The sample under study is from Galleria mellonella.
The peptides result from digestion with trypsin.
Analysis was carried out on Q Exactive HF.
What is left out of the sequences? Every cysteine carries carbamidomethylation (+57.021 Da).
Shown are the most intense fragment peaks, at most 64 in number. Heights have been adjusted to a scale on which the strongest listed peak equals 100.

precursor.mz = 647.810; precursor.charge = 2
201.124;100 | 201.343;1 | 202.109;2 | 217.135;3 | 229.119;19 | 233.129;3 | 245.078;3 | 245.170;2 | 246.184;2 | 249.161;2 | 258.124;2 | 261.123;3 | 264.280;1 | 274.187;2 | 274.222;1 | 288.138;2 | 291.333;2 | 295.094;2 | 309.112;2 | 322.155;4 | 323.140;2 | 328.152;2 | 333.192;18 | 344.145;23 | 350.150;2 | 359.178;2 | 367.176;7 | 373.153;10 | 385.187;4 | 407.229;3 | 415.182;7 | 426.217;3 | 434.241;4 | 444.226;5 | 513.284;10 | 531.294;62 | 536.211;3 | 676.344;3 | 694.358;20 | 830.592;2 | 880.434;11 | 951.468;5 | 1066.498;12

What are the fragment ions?
333.192 y2, 434.241 y3, 531.294 y4, 694.358 y5, 880.434 y6, 951.468 y7, 1066.498 y8, 229.119 b2, 344.145 b3, 415.182 b4, 513.284 y4-H2O, 676.344 y5-H2O, 201.124 a2, 233.129 internal-YP-CO, 258.124 internal-AW, 261.123 internal-YP, 322.155 internal-WY-CO, 350.150 internal-WY, 367.176 internal-PTW-H2O, 373.153 internal-DAW, 385.187 internal-PTW, 536.211 internal-DAWY

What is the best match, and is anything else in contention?
  DIDAWYPTWK, confident

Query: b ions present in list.
b2, b3 and b4.

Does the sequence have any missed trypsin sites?
None present.